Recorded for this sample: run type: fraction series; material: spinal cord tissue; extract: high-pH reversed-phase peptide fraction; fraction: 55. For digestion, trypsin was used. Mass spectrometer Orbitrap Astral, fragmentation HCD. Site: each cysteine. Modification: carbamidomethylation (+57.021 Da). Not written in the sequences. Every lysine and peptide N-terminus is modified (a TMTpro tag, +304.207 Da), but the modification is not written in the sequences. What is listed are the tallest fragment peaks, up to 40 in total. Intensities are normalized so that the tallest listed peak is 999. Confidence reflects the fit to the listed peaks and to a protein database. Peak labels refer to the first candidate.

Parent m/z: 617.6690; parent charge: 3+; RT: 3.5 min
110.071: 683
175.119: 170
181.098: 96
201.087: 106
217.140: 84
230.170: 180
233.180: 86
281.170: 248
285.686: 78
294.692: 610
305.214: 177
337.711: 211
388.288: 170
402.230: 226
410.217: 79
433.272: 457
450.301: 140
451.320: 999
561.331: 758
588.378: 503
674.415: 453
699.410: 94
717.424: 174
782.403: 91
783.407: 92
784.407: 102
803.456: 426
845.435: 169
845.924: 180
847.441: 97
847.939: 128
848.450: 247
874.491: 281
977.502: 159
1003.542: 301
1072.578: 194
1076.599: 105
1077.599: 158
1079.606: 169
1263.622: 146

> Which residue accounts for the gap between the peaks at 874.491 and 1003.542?
The gap equals 129.051 and corresponds to glutamate (E), which has a residue mass of 129.043.

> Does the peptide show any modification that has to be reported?
None to report.

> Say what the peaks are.
110.071	imm H
201.087	int. EA
294.692	y2²⁺
305.214	tag ion
433.272	b1
451.320	y1
561.331	b2
588.378	y2
674.415	b3
699.410	y3-H2O
717.424	y3
803.456	b4
874.491	b5
977.502	y5
1003.542	b6
1263.622	b8

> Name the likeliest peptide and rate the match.
QQLEAEMEHK
Confidence in the match: confident
Also possible: none close